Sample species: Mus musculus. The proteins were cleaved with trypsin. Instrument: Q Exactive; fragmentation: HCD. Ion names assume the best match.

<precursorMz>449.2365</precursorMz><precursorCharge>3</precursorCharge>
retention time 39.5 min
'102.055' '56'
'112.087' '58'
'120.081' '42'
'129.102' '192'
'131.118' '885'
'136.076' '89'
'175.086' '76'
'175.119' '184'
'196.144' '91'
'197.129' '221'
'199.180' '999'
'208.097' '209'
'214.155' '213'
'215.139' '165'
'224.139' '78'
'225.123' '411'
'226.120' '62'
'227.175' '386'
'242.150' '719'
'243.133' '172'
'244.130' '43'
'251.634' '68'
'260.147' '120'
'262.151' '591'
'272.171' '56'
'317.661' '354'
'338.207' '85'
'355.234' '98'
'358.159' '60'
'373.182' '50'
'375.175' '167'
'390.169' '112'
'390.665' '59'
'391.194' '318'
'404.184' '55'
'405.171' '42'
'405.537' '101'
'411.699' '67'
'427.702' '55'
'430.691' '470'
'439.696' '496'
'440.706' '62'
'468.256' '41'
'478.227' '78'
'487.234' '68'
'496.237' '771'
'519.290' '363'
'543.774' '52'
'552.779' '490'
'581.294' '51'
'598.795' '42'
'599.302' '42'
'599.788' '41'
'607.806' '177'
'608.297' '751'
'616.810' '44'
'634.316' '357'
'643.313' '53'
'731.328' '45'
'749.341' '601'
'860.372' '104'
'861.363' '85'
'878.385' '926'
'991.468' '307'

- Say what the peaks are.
  y_1 +R at 175.119, y_2 +S at 262.151, y_3 +E at 391.194, y_4 +K at 519.290, y_4++ at 260.147, y_5 +D at 634.316, y_5++ at 317.661, y_6 +D at 749.341, y_6++ at 375.175, y_7 +E at 878.385, y_7++ at 439.696, y_8 +L at 991.468, y_8++ at 496.237, y_9++ +L at 552.779, y_10++ +Q at 616.810, b_2 +LQ at 242.150, b_3 +L at 355.234, y_3-H2O at 373.182, y_4-NH3++ at 251.634, y_6-H2O at 731.328, y_7-H2O at 860.372, y_7-NH3 at 861.363, y_7-H2O++ at 430.691, y_8-H2O++ at 487.234, y_9-H2O++ at 543.774, y_10-H2O++ at 607.806, y_10-NH3++ at 608.297, b_2-H2O at 224.139, b_2-NH3 at 225.123, b_3-NH3 at 338.207, a_2 at 214.155, internal LL-CO at 199.180, internal LE-CO at 215.139, internal LL at 227.175, internal LE at 243.133, internal DK at 244.130, internal LED at 358.159, immonium E at 102.055, immonium R-NH3 at 112.087

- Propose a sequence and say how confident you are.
  LQLLEDDKESR 99%

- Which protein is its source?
  Poly [ADP-ribose] polymerase 1 (Parp1, P11103), residues 571 to 581.

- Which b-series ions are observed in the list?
  b2 and b3.

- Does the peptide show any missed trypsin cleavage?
  1 missed, following K8.

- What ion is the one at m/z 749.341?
  The peak at m/z 749.341 is the ion y_6, which here means the last 6 residues (DDKESR), charge 1+.